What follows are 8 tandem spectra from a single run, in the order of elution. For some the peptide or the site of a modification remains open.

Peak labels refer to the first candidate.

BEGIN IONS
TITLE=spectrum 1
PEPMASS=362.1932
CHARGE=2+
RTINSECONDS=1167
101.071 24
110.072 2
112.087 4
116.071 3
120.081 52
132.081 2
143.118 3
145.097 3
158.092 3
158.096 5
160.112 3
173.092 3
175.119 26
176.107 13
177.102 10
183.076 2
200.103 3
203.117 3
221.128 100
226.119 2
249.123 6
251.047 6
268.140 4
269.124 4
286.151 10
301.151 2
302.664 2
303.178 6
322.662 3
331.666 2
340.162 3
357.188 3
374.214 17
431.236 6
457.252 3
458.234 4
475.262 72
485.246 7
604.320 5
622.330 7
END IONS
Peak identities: nothing assigned
Peptide matches: unknown

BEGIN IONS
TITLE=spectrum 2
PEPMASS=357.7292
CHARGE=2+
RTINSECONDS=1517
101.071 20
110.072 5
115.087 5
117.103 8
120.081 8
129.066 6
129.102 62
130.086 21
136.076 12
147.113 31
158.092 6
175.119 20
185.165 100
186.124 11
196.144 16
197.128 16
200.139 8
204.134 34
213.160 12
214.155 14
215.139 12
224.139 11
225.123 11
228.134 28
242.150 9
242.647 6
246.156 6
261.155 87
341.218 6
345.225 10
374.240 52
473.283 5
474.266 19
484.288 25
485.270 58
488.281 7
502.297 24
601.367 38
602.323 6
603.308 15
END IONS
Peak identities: 147.11 is y1, 261.16 is y2, 374.24 is y3, 228.13 is b3, 341.22 is b4, 129.10 is y1-18, 130.09 is y1-17, 200.14 is a3
Peptide matches:
1. GIGLINK, probability 0.50

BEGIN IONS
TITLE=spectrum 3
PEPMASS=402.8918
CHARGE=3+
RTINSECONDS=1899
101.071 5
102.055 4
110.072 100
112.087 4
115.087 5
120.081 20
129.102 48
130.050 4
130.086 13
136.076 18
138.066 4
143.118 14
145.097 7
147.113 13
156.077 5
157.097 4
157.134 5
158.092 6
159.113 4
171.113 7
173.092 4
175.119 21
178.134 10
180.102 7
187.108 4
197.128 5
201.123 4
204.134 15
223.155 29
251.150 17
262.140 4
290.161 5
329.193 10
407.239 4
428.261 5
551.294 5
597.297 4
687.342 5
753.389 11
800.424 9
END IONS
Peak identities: 147.11 is y1, 204.13 is y2, 687.34 is y6, 800.42 is y7, 251.15 is b2, 407.24 is b4, 129.10 is y1-18, 130.09 is y1-17, 187.11 is y2-17, 290.16 is b3-18, 223.16 is a2, 143.12 is int LG-28, 157.10 is int GV, 171.11 is int LG, 110.07 is H immonium, 112.09 is R-17 immonium
Peptide matches:
1. HLGVLDRPDGK, probability 0.95
Chemical formula: C52H87N17O16

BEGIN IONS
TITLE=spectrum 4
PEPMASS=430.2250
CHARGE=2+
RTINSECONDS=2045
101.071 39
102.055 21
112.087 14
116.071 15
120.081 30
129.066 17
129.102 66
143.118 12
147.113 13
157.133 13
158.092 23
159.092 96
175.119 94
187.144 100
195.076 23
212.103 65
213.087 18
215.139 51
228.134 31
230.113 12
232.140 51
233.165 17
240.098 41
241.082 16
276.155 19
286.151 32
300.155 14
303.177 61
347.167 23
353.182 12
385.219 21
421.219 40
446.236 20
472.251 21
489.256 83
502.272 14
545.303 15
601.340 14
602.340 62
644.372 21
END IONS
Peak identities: nothing assigned
Peptide matches: none found

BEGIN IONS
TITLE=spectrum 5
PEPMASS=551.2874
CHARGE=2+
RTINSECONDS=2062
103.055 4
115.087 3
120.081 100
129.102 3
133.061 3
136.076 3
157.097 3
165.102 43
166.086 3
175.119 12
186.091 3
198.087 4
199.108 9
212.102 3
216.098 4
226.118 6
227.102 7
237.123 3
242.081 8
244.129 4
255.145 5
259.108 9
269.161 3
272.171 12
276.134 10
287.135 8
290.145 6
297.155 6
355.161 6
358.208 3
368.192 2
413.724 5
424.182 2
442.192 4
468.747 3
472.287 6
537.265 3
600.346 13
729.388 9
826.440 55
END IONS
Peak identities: 175.12 is y1, 272.17 is y2, 472.29 is y4, 600.35 is y5, 729.39 is y6, 826.44 is y7, 413.72 is y7^2, 276.13 is b2, 255.15 is y2-17, 468.75 is y8-18^2, 259.11 is b2-17, 198.09 is int QS-18, 199.11 is int PE-28, 216.10 is int QS, 226.12 is int QP, 227.10 is int PE, 355.16 is int QPE, 442.19 is int PEQS, 120.08 is F immonium
Peptide matches:
1. FQPEQSIPR, probability 0.95
Chemical formula: C49H76N14O15

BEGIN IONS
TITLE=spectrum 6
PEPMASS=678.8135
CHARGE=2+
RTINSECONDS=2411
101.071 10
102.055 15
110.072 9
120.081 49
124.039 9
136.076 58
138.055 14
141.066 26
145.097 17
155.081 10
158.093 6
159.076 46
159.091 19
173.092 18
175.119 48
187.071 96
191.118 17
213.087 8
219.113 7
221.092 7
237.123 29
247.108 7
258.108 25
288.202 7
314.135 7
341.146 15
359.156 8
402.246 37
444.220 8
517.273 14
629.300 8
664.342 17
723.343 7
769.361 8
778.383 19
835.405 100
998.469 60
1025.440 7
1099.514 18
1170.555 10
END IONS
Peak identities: nothing assigned
Peptide matches: no peptide assigned

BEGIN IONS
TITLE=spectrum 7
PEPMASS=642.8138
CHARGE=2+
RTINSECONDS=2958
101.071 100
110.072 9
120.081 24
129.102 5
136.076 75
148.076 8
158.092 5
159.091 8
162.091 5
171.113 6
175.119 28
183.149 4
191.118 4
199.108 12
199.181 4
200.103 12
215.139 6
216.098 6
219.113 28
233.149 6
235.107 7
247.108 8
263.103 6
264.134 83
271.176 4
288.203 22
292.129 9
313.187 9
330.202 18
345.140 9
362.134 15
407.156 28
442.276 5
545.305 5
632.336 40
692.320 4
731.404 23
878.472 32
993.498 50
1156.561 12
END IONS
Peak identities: nothing assigned
Peptide matches: no confident match

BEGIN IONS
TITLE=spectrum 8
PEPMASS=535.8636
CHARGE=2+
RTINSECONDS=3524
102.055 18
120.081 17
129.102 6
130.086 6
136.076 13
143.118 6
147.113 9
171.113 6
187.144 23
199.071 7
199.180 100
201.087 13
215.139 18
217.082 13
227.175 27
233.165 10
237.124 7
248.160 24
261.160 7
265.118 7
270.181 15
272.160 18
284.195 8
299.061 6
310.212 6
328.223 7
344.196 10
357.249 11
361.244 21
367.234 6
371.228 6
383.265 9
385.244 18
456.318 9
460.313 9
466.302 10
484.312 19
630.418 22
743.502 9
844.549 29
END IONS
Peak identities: 147.11 is y1, 248.16 is y2, 361.24 is y3, 460.31 is y4, 630.42 is y6, 743.50 is y7, 844.55 is y8, 227.18 is b2, 328.22 is b3, 129.10 is y1-18, 130.09 is y1-17, 310.21 is b3-18, 199.18 is a2, 143.12 is int LG-28, 171.11 is int LG, 187.14 is int IT-28, 215.14 is int IT, 270.18 is int GLV, 272.16 is int TLG, 284.20 is int LGL, 383.27 is int LGLV, 385.24 is int ITLG
Peptide matches:
1. IITLGLVITK, probability 0.99
Chemical formula: C51H95N11O13

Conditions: The sample was obtained from Synechococcus elongatus PCC 7942 = FACHB-805. Sample conditions: strain: PCC 7942; material: isolated thylakoid membranes; genotype: wild type; medium: BG11; treatment: growth light (40 µmol photons m-2 s-1); time: 14 days. The digesting enzyme was trypsin. Measurements were performed with Q Exactive as the instrument.